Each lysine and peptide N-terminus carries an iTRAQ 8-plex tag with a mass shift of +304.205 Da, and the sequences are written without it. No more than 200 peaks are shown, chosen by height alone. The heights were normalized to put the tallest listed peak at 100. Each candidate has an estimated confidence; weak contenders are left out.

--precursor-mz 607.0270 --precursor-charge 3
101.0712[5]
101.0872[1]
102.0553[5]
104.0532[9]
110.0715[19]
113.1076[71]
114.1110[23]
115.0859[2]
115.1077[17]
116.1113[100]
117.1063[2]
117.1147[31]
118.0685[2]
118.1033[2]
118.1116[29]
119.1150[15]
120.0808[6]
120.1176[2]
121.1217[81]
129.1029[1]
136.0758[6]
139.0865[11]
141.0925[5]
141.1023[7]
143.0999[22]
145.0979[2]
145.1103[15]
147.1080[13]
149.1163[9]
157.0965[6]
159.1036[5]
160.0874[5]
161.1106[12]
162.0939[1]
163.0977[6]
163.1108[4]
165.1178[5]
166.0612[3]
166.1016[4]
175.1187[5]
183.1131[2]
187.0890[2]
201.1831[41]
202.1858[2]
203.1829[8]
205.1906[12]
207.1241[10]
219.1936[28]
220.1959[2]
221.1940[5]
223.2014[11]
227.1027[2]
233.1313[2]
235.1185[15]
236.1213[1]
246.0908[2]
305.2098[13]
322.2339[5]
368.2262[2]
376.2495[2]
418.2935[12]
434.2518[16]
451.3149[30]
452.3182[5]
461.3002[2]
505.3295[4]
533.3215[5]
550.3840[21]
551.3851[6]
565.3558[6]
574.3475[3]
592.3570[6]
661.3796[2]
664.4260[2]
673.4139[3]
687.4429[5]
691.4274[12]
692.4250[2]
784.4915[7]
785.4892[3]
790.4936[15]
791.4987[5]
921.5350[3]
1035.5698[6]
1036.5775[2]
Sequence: ISSVVMNPHVK
ID confidence: confident, 99%
Next best: none close
Mods: only the fixed ones; Molecular formula: C67[13C]14H139N21[15N]2O21S; Monoisotopic mass: 1818.0647 Da; Mass error: -3.0 ppm; Bond coverage: 10 of 10; Order not shown by the fragments: none
Peaks accounted for: 451.31: y1, 550.38: y2, 687.44: y3, 784.49: y4, 418.29: b1, 505.33: b2, 592.36: b3, 691.43: b4, 790.49: b5, 921.54: b6, 1035.57: b7, 574.35: b3-H2O, 673.41: b4-H2O, 104.05: imm. M, 110.07: imm. H, 305.21: cleaved tag, 113.11: reporter, 114.11: reporter, 115.11: reporter, 116.11: reporter, 117.11: reporter, 117.11: reporter, 118.10: reporter, 118.11: reporter, 119.12: reporter, 120.12: reporter, 121.12: reporter, 452.32: y1 isotope, 551.39: y2 isotope, 692.43: b4 isotope, 785.49: y4 isotope, 791.50: b5 isotope, 1036.58: b7 isotope

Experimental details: The sample was prepared from Acanthochromis polyacanthus. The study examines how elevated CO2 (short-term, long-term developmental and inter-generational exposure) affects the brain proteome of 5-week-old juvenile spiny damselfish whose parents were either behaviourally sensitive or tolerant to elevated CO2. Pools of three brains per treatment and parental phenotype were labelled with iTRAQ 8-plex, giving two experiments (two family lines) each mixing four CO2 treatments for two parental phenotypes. Digestion enzyme: trypsin. Spectra were acquired on Q Exactive HF.